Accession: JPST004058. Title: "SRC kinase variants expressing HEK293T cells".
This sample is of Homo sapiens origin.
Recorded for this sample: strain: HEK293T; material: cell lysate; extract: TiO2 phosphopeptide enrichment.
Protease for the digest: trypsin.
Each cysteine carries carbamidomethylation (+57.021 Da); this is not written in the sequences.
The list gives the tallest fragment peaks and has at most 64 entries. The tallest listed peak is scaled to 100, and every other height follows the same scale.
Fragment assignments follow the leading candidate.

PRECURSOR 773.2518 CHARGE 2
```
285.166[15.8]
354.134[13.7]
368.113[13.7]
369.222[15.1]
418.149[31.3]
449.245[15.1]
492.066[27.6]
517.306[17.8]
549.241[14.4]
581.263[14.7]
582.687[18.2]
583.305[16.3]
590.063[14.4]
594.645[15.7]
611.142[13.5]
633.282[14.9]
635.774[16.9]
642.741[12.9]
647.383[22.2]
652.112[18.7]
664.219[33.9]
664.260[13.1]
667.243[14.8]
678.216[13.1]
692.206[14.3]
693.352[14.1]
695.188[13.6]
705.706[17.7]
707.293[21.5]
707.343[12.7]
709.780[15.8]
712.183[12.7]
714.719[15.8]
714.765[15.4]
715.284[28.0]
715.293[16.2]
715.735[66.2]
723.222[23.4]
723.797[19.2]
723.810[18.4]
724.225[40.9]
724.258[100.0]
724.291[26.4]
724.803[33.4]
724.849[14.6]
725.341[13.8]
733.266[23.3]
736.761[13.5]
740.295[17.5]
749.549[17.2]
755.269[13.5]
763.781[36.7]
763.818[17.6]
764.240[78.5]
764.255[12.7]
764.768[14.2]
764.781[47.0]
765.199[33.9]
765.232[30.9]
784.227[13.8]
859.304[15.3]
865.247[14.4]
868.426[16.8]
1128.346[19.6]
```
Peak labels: 418.149: y2 +Y(+79.97)R, 664.219: y4 +MD, 715.735: y9(2+), 368.113: b3 +DHD, 611.142: b4 +Y(+79.97), 1128.346: b8, 865.247: b6-NH3, 724.258: prec-H3PO4(2+), 764.240: prec-H2O(2+)
Interpretation: DHDY(+79.97)RDMDY(+79.97)R
Certainty: very likely
Not ruled out: -
Molecular formula: C57H82N18O27P2S; Calculated monoisotopic mass: 1544.4793 Da; Mass error: +6.3 ppm; Cleavages seen: 5 of 9; Source protein: RNA-binding protein 10 (RBM10, P98175); Protein's organism: Homo sapiens; Precursor neutral mass: 1544.489 Da